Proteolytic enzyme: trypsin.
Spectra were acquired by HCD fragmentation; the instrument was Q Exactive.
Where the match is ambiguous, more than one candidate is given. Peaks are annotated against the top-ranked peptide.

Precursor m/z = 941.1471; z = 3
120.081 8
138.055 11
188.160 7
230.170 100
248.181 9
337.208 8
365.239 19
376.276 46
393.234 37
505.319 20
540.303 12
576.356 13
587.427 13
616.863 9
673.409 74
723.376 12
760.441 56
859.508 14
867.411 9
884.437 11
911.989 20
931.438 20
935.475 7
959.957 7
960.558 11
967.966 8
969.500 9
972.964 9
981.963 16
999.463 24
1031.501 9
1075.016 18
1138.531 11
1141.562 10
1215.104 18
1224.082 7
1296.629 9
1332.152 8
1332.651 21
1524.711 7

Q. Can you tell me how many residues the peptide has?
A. 21 residues in total.

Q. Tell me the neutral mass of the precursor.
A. Applying (m/z − 1.00728) × 3 yields 2820.419 Da.

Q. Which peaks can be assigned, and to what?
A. 230.170 (cleaved tag), 673.409 (y4), 760.441 (y5), 376.276 (y1), 393.234 (b1), 999.463 (b7), 505.319 (y2), 911.989 (y14++), 931.438 (b14++), 365.239 (a1), 1215.104 (y20++), 1075.016 (b17++), 981.963 (b15++), 859.508 (y6), 576.356 (y3), 540.303 (b2), 1138.531 (b8-NH3), 884.437 (b6), 960.558 (y7), 1141.562 (y19++), 969.500 (y15++), 972.964 (b15-H2O++), 867.411 (b13++), 1031.501 (b16++), 120.081 (imm. F), 337.208 (y4++), 935.475 (p-NH3+++)

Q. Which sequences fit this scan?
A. [TMT6plex]-YFGGTEDRLSC[Carbamidomethyl]FAQTVSPAEK[TMT6plex]
Certainty: confident, 99%

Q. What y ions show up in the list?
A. y1, y2, y3, y4, y5, y6, y7, y14, y15, y19 and y20.

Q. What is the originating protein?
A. Fascin (FSCN1, Q16658), residues 111 to 131.

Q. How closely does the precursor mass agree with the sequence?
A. The computed m/z is 941.1459; the error is therefore +1.3 ppm.